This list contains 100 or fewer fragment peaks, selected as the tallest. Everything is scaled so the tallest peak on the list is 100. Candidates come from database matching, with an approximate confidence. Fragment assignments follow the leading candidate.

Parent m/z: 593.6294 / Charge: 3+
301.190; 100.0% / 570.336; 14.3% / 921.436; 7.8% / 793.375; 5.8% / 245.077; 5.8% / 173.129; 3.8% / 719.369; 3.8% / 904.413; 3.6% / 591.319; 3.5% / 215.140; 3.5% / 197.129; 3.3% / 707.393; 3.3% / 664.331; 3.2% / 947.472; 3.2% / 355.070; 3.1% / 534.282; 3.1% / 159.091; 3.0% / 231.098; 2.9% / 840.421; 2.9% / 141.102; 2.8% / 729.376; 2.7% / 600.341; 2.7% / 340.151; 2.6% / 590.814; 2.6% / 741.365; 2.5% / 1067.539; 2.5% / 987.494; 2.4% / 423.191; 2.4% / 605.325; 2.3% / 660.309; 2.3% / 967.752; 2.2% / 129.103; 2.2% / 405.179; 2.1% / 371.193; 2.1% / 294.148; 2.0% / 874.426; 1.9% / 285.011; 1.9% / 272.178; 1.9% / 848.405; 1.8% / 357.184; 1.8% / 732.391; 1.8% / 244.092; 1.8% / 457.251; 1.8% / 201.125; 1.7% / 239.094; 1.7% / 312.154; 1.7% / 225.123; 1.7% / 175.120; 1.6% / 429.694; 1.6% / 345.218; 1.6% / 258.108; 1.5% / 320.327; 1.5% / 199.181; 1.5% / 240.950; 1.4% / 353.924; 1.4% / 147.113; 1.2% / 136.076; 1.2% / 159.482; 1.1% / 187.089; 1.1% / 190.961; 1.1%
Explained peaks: {"129.103": "y1-H2O", "147.113": "y1", "159.091": "immonium W", "272.178": "a2", "294.148": "y2", "405.179": "y3-H2O", "423.191": "y3", "660.309": "b6", "664.331": "y5", "729.376": "y6-CH4SO", "741.365": "b7-H2O", "793.375": "y6", "840.421": "b8-H2O", "904.413": "y7-NH3", "921.436": "y7"}
Possible identities:
- LWGTSDVVQEIQEM[Oxidation]K: 99%
Modified residues: oxidation on M14
Chemical formula: C77H123N19O27S
Calculated mass: 1777.8557 Da
Precursor error: +6.0 ppm
Explained intensity: 18%
Cleavages seen: 7 of 14
Protein: Solute carrier family 2, facilitated glucose transporter member 3 (Slc2a3, P32037)
Residues: 229-243
Observed mass: 1777.866 Da
Residues the ladder does not order: L1-D6, I11-Q12

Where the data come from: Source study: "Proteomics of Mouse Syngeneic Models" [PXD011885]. Material from Mus musculus was analysed. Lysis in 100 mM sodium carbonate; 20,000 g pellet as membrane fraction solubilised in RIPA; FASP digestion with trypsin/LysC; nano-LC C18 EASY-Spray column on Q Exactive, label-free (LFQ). Conditions of this sample: strain: EL4; tumor type: T cell lymphoma; extract: membrane-enriched fraction. The protease used was trypsin. The peptide ions were fragmented by HCD; the mass spectrometer was Q Exactive.